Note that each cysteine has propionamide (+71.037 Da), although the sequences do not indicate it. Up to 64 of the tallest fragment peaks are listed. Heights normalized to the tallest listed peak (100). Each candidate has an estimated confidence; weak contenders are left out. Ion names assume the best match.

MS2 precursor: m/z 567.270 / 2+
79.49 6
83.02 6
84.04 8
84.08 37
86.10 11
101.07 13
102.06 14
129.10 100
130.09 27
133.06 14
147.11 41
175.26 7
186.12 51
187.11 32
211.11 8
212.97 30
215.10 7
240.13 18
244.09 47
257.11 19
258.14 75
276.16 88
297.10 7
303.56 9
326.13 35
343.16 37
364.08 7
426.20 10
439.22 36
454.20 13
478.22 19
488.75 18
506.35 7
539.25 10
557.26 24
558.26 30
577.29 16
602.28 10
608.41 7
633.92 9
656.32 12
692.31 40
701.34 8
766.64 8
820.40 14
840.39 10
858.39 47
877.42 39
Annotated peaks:
- 147.11: y1 +K
- 276.16: y2 +E
- 478.22: y4 +SD
- 577.29: y5 +V
- 692.31: y6 +D
- 820.40: y7 +K
- 877.42: y8 +G
- 439.22: y8++
- 488.75: y9++ +V
- 257.11: b2 +(+27.99)-EV
- 557.26: b5 +GKD
- 656.32: b6 +V
- 858.39: b8 +SD
- 129.10: y1-H2O
- 130.09: y1-NH3
- 258.14: y2-H2O
- 539.25: b5-H2O
- 840.39: b8-H2O
- 558.26: precursor-H2O++
- 186.12: internal GK
- 187.11: internal VS
- 215.10: internal DV
- 84.04: imm(E-H2O)
- 84.08: imm(K-NH3)
- 102.06: imm(E)
Putative peptide: (+27.99)-EVGKDVSDEK (0.90)
Mods: formylation on the N-terminus
Calculated monoisotopic mass: 1132.5248 Da
Share of listed intensity explained: 71%
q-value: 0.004
Protein match: Citrate synthase, mitochondrial (CS, Q29RK1)
Order not fixed by the main ion series: S7-D8

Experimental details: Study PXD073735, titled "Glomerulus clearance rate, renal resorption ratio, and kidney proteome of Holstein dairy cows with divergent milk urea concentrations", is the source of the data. The sample analysed here came from Bos taurus. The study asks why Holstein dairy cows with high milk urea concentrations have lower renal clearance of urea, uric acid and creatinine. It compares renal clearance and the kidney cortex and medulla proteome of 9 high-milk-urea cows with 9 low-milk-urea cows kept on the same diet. Conditions of this sample: strain: German Holstein; material: kidney cortex and medulla; medium: total mixed ration, 15% crude protein. Protein cleavage by trypsin. Source instrument: Q Exactive HF.